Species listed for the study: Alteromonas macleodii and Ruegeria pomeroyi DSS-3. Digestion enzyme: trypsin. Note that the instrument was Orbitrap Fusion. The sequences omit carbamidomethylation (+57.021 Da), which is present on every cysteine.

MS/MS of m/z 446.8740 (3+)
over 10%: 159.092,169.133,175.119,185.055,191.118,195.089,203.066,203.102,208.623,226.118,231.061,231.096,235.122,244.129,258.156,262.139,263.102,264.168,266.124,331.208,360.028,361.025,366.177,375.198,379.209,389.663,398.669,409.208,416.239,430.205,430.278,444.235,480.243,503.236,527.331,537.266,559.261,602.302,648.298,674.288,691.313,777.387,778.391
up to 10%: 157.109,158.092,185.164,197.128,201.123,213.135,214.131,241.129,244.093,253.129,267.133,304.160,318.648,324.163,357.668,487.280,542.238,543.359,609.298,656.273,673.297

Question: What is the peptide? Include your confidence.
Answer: RTWDDQGAFDK (almost certain, 99%)

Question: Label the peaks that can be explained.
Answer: {"immonium W": 159.092, "internal DD-28": 203.066, "internal DD": 231.061, "b2-17": 241.129, "internal DQ": 244.093, "y2-18": 244.129, "b2": 258.156, "y2": 262.139, "internal FD": 263.102, "y6-18^2": 324.163, "y3": 409.208, "a3": 416.239, "b3": 444.235, "y4": 480.243, "y5": 537.266, "b4-17": 542.238, "b4": 559.261, "y6-17": 648.298, "b5-18": 656.273, "b5": 674.288}

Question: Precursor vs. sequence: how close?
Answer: The m/z calculates to 446.8740, so the error is +0.1 ppm.

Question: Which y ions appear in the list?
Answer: y2, y3, y4 and y5.